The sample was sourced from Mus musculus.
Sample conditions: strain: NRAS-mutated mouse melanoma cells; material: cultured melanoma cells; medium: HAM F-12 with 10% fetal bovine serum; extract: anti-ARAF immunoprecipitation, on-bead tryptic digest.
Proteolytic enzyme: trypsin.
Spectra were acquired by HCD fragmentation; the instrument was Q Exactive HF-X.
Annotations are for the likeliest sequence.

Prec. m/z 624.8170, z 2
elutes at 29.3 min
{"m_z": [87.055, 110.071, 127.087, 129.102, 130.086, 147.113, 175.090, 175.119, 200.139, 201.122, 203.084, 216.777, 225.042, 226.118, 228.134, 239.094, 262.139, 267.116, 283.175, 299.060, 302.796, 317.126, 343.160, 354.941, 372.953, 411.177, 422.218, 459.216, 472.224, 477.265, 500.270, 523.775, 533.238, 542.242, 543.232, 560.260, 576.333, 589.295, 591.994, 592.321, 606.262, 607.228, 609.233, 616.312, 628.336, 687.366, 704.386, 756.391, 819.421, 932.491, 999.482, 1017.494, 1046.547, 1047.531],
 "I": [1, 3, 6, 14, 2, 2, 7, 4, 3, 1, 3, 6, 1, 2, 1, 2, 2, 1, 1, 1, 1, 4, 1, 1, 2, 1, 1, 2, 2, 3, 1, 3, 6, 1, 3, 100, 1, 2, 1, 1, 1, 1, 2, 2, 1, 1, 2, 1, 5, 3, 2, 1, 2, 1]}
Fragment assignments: 147.113 y1 +K; 262.139 y2 +D; 477.265 y4 +SK; 576.333 y5 +V; 704.386 y6 +Q; 819.421 y7 +D; 1046.547 y9 +NL; 523.775 y9^2; 589.295 y10^2 +M; 203.084 b2 +AM; 317.126 b3 +N; 129.102 y1-18; 130.086 y1-17; 687.366 y6-17; 175.090 a2; 87.055 imm. N
Interpretation: AMNLDQVSKDK, probability 99%
PTMs: none
Stretches of unproven order: S8-K9